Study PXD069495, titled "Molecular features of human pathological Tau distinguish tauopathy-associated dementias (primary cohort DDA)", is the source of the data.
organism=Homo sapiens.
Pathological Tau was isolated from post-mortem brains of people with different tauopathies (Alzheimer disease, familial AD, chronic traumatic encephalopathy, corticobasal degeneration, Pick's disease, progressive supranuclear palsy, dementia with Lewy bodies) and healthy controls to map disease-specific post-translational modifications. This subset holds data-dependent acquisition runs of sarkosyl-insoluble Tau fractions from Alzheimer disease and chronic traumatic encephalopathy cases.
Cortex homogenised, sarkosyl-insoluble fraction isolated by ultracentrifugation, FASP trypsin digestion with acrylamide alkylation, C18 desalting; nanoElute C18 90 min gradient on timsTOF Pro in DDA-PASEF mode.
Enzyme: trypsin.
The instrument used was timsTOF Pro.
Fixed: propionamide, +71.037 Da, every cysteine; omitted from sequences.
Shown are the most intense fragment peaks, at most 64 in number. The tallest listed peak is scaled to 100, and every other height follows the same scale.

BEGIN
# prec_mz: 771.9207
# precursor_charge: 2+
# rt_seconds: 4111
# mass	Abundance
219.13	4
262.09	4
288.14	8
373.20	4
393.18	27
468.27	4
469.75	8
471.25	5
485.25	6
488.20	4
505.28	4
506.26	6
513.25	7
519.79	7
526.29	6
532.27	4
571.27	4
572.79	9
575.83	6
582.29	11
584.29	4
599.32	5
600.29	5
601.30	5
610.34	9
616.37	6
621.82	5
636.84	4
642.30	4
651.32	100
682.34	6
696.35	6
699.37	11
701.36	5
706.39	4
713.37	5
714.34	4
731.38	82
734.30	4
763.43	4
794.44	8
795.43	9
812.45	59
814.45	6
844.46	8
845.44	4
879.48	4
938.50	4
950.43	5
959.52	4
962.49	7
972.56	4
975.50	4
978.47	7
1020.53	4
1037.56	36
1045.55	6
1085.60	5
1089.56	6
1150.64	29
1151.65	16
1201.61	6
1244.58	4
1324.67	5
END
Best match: VLEDNKLPGAICSL, almost certain
Mods: only the fixed ones
Chemical formula: C67H115N17O22S
Precursor mass error: +9.4 ppm
Intensity explained: 43%
Cleavages seen: 6 of 13
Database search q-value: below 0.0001
Organism: Homo sapiens
Cleavage: one end was not made by the enzyme
Ion assignments:
y2 219.13
internal CS 262.09
y3 393.18
internal DNKL 471.25
y4 506.26
internal PGAIC 513.25
b5 571.27
b11^2 575.83
b6-NH3 682.34
b6 699.37
y7-H2O 713.37
y7 731.38
b7-H2O 794.44
b7 812.45
y8 844.46
y9 972.56
b10-NH3 1020.53
b10 1037.56